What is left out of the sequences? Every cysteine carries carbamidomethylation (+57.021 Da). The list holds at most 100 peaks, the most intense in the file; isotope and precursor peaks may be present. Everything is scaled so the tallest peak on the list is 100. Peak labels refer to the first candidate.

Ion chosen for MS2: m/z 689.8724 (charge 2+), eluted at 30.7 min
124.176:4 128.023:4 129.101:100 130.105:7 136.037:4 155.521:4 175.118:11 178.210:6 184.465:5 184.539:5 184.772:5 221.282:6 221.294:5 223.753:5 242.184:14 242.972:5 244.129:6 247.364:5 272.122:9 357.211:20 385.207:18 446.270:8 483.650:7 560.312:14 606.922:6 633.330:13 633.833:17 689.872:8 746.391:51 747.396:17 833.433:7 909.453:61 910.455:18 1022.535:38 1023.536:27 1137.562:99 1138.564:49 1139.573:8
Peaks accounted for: 175.118 y1 | 446.270 y4 | 560.312 y5 | 746.391 y6 | 909.453 y7 | 1022.535 y8 | 1137.562 y9 | 633.330 y10++ | 242.184 b2 | 357.211 b3 | 689.872 precursor++ | 244.129 int(KD) | 633.833 y10++ isotope | 747.396 y6 isotope | 910.455 y7 isotope | 1023.536 y8 isotope | 1138.564 y9 isotope | 1139.573 y9 2nd isotope
Ranking:
  IKDLYWNGLTR (0.99)
PTMs: none; Molecular formula: C64H99N17O17; Theoretical neutral mass: 1377.7405 Da; Precursor mass error: -7.4 ppm; Organism: Flavobacterium johnsoniae; Measured neutral mass: 1377.730 Da; Order not shown by the fragments: G8-T10

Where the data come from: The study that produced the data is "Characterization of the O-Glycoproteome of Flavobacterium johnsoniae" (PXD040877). Sample origin: Flavobacterium johnsoniae UW101. Experimental condition: strain: UW101; material: soluble fraction; extract: SDS-PAGE gel bands, trypsin digest. Proteolysis was carried out with trypsin. The data come from Orbitrap Fusion Lumos.